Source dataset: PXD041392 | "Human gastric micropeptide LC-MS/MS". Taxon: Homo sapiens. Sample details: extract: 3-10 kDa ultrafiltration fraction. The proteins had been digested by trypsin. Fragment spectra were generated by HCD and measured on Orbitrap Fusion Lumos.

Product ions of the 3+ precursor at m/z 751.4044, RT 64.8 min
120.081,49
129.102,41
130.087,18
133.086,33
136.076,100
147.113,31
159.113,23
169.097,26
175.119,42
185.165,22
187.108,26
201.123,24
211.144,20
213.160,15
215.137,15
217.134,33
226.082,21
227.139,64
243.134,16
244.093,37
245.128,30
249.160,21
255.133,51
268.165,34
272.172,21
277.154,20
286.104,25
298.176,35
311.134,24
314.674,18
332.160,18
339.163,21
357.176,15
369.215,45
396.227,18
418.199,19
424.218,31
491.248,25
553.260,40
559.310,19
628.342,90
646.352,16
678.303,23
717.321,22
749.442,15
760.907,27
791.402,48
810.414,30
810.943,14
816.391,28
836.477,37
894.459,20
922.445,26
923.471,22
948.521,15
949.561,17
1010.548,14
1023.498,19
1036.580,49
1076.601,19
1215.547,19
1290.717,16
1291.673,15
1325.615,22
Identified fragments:
* 147.113 = y1
* 1290.717 = y11
* 760.907 = y13 2+
* 948.521 = y16 2+
* 244.093 = b2
* 357.176 = b3
* 129.102 = y1-H2O
* 130.087 = y1-NH3
* 226.082 = b2-H2O
* 339.163 = b3-H2O
* 136.076 = Y immonium
Candidates: {"ENLYLVTETLETVKEETLK": "90%"}
Theoretical neutral mass: 2251.1835 Da
Backbone bonds with an ion: 5 of 18
Protein match: Gasdermin-B (GSDMB, Q8TAX9)
Organism: Homo sapiens
Neutral mass: 2251.191 Da
Stretches of unproven order: E1-N2, Y4-V6, T7-E8, T9-L18